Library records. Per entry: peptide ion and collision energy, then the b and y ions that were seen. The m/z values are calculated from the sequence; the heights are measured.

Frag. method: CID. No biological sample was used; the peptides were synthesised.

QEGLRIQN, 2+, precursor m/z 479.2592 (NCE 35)
258.108 14 b2
261.119 25 y2
265.656 2 y4²⁺
315.130 3 b3
322.198 3 y5²⁺
349.203 6 b6²⁺
350.709 100 y6²⁺
374.203 20 y3
413.233 30 b7²⁺
415.230 6 y7²⁺
428.214 7 b4
530.305 43 y4
584.315 4 b5
643.389 4 y5
697.399 9 b6
700.410 56 y6
825.458 5 b7
829.453 2 y7

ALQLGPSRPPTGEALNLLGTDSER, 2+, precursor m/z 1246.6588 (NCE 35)
391.194 40 y3
426.271 1 b4
483.293 3 b5
506.221 4 y4
607.268 3 y5
664.290 14 y6
667.377 1 b7
687.847 2 y13²⁺
688.370 1 b14²⁺
744.912 1 b15²⁺
777.374 11 y7
786.897 1 y15²⁺
801.934 1 b16²⁺
823.478 42 b8
835.423 13 y16²⁺
858.476 2 b17²⁺
890.458 14 y8
913.474 6 y17²⁺
915.018 1 b18²⁺
920.531 1 b9
943.528 1 b19²⁺
956.990 1 y18²⁺
994.052 2 b20²⁺
1004.501 13 y9
1005.516 13 y19²⁺
1017.584 2 b10
1034.027 16 y20²⁺
1051.566 2 b21²⁺
1090.569 17 y21²⁺
1117.585 10 y10
1118.632 9 b11
1154.598 8 y22²⁺
1159.603 3 b23²⁺
1175.653 5 b12
1188.622 55 y11
1211.140 4 y23²⁺
1304.696 48 b13
1317.664 4 y12
1374.686 13 y13
1375.733 14 b14
1475.734 8 y14
1488.817 13 b15
1572.786 8 y15
1602.860 17 b16
1669.839 100 y16
1715.944 14 b17
1829.028 21 b18
1886.049 6 b19
1987.097 4 b20

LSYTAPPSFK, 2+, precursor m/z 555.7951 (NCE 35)
201.123 5 b2
364.187 2 b3
455.737 30 y8²⁺
465.234 13 b4
478.266 2 y4
499.253 1 y9²⁺
536.271 35 b5
575.319 100 y5
646.356 33 y6
747.404 28 y7
910.467 24 y8
997.499 4 y9

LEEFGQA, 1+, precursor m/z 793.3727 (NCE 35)
243.134 4 b2
275.135 2 y3
372.177 6 b3
422.203 16 y4
519.245 22 b4
551.246 17 y5
576.266 14 b5
704.325 100 b6